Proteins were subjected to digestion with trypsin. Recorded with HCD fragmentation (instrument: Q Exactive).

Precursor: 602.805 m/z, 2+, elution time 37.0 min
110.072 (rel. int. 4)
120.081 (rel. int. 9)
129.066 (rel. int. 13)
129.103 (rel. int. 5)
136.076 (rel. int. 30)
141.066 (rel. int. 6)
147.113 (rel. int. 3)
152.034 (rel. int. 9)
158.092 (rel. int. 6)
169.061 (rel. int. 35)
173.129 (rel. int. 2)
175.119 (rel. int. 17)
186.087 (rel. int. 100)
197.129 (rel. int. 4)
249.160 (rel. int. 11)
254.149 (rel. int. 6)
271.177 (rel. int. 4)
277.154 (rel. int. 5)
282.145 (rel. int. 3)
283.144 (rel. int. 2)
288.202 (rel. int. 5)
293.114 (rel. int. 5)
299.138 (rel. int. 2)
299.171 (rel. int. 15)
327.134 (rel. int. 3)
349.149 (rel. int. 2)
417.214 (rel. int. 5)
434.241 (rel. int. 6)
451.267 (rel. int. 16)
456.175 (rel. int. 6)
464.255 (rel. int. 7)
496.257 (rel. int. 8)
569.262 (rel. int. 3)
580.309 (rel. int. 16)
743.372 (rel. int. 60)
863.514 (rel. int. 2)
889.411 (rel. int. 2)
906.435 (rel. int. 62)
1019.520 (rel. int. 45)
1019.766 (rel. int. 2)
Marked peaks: 186.087: b2 | 906.435: y6 | 743.372: y5 | 1019.520: y7 | 169.061: b2-NH3 | 136.076: imm. Y | 175.119: y1 | 451.267: y3 | 580.309: y4 | 299.171: b3 | 249.160: internal-LY-CO | 158.092: a2 | 456.175: internal-YYE | 434.241: y3-NH3 | 277.154: internal-LY | 288.202: y2 | 293.114: internal-YE | 271.177: a3 | 282.145: b3-NH3 | 327.134: internal-YY | 569.262: internal-LYYE | 889.411: y6-NH3 | 299.138: internal-YY-CO
Shortlist:
1. GQLYYEYLR 99%
Mods: none | Elemental formula: C57H81N13O16 | Monoisotopic mass: 1203.5924 Da | Backbone bonds with an ion: 7 of 8